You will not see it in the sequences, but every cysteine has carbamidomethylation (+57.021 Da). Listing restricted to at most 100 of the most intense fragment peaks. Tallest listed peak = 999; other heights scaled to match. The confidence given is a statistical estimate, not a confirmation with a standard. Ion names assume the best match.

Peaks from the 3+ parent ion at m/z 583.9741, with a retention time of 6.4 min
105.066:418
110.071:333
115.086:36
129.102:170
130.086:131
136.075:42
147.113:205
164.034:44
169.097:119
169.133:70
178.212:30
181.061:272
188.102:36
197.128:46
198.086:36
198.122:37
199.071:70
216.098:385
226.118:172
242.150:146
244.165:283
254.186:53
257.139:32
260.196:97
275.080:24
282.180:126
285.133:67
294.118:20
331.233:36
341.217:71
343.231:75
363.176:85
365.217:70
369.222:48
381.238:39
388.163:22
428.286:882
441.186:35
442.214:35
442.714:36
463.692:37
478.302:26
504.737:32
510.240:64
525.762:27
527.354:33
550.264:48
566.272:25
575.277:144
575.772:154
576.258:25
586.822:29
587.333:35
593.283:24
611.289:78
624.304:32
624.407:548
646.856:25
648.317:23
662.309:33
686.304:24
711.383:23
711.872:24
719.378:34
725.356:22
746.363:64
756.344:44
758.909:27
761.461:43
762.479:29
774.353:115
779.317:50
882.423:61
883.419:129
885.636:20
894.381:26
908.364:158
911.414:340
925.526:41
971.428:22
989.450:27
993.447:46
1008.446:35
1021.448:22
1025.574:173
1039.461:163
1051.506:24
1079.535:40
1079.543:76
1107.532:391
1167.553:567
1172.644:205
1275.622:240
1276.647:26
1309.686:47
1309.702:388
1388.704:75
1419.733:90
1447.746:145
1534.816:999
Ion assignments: 147.113 -> y1 +K | 260.196 -> y2 +I | 331.233 -> y3 +A | 428.286 -> y4 +P | 527.354 -> y5 +V | 624.407 -> y6 +P | 761.461 -> y7 +H | 381.238 -> y7 2+ | 1025.574 -> y9 +TY | 1172.644 -> y10 +F | 586.822 -> y10 2+ | 1309.702 -> y11 +H | 719.378 -> y12 2+ +Q | 1534.816 -> y13 +P | 216.098 -> b2 +SQ | 363.176 -> b6 2+ | 989.450 -> b8 +TY | 129.102 -> y1-H2O | 130.086 -> y1-NH3 | 758.909 -> y13-H2O 2+ | 198.086 -> b2-H2O | 199.071 -> b2-NH3 | 971.428 -> b8-H2O | 188.102 -> a2 | 169.097 -> PA internal | 169.133 -> PV-CO internal | 197.128 -> PV internal | 198.122 -> QP-CO internal | 226.118 -> QP internal | 257.139 -> HF-CO internal | 282.180 -> PAI internal | 285.133 -> HF internal | 365.217 -> PVPA internal | 478.302 -> PVPAI internal | 611.289 -> PQHFT internal | 774.353 -> PQHFTY internal | 110.071 -> immonium H | 136.075 -> immonium Y
Candidate: SQPQHFTYHPVPAIK
Confidence: 0.99
Modified residues: none | Calculated mass: 1748.8998 Da | Precursor error: +0.4 ppm | Bond coverage: 12 of 14 | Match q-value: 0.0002 | Neutral mass: 1748.900 Da

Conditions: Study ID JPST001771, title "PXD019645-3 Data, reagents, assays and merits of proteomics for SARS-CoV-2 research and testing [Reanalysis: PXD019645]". Recorded for this sample: material: cells. Digestion of the proteins employed trypsin. Instrument used: Orbitrap Fusion Lumos.